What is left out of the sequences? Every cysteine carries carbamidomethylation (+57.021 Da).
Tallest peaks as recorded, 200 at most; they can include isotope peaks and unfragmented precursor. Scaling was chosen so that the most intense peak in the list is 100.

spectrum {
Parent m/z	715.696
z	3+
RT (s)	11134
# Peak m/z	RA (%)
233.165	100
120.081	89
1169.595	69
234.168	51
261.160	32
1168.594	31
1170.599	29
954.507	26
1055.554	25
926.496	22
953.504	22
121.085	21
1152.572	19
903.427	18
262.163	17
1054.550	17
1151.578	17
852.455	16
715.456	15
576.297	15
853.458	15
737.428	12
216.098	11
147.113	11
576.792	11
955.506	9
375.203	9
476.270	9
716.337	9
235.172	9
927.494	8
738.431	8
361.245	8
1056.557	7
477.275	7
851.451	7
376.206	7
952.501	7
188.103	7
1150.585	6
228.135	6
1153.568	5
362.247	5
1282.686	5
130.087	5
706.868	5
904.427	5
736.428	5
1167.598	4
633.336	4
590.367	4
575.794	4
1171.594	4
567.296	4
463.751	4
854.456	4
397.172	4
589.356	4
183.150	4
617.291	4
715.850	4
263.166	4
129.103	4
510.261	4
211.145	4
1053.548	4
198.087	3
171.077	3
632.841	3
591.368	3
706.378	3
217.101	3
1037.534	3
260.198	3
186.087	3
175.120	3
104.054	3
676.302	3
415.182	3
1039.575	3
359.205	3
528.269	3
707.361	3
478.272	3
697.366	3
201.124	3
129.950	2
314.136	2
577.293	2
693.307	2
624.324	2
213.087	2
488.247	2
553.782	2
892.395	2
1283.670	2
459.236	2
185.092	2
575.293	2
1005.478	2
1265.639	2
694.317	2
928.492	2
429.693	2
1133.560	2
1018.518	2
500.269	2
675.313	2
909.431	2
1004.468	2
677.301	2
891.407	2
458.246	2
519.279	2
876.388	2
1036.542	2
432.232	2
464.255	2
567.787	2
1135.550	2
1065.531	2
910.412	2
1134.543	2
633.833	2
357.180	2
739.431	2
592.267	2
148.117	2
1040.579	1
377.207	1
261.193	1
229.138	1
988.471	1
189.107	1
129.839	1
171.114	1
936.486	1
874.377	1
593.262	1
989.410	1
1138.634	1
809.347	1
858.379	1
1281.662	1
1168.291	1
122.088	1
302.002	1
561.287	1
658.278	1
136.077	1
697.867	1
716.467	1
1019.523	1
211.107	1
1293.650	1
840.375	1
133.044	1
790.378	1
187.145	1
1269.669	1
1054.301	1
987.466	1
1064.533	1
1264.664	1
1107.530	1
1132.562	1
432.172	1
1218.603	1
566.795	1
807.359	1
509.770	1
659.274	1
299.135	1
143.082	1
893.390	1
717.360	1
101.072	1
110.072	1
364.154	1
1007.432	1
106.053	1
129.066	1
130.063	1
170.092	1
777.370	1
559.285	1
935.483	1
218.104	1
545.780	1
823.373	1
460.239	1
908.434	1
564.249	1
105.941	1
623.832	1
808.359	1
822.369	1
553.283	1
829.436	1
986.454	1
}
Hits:
1. GQCSATASLMVLPLVEEPSR (confidence 90%)
Modified residues: only the fixed ones
Elemental formula: C90H153N25O31S2
Share of listed intensity explained: 6%
Backbone bonds with an ion: 10 of 19
Taxon: Homo sapiens
Assigned peaks: y8 926.496, y8 M+1 927.494, y8^2 463.751, y5 617.291, b2 186.087, y1 175.120, imm M 104.054, y9 1039.575, y3 359.205, y4 488.247, y8 M+2 928.492, b9 876.388, y8^2 M+1 464.255, y9 M+1 1040.579, b9-H2O 858.379, imm C(cam) 133.044, imm Q 101.072, b10 1007.432, y7 829.436

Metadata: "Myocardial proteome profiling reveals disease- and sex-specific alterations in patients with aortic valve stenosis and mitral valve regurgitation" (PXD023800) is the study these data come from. Sample from Homo sapiens. Sample conditions: run type: pooled QC; method: Q Exactive HF-X, label-free data-dependent acquisition, unfractionated. Digestion: trypsin. Fragmentation = HCD.